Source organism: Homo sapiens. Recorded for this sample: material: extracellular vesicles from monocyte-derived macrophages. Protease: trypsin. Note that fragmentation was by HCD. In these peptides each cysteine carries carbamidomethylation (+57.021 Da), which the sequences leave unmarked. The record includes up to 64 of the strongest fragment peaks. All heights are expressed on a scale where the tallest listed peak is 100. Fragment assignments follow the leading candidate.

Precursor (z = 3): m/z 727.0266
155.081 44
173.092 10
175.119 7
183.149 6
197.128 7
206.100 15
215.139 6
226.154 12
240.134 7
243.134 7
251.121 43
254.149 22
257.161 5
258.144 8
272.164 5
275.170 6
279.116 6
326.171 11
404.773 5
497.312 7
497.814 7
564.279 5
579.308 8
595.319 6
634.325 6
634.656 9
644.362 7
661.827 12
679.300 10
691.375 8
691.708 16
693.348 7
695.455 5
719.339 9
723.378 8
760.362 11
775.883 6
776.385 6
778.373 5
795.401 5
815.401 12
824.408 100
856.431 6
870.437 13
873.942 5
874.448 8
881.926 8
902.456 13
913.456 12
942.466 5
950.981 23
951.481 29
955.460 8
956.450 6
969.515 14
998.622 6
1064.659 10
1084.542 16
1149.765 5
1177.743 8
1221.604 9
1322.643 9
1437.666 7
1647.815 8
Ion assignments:
595.319 → y4
723.378 → y5 +Q
870.437 → y6 +F
969.515 → y7 +V
1084.542 → y8 +D
1221.604 → y9 +H
1322.643 → y10 +T
661.827 → y10²⁺
1437.666 → y11 +D
719.339 → y11²⁺
775.883 → y12²⁺ +L
1647.815 → y13 +P
824.408 → y13²⁺
873.942 → y14²⁺ +V
902.456 → y15²⁺ +G
950.981 → y16²⁺ +P
634.325 → y16³⁺
279.116 → b2 +MF
258.144 → y2-H2O
815.401 → y13-H2O²⁺
942.466 → y16-NH3²⁺
251.121 → a2
155.081 → int. PG
197.128 → int. VP
254.149 → int. PGV
326.171 → int. PLD
564.279 → int. PLDTH
679.300 → int. PLDTHD
634.656 → y16³⁺ 13C
776.385 → y12²⁺ 13C
874.448 → y14²⁺ 13C
951.481 → y16²⁺ 13C
Rank 1: MFPGVPLDTHDVFQYREK, probability 99%
Mods: none; Elemental formula: C100H147N25O28S; Intensity explained: 67%; Bonds covered: 13 of 17; Protein match: Matrix metalloproteinase-9 (MMP9, P14780); Order not fixed by the main ion series: M1-F2, Y15-K18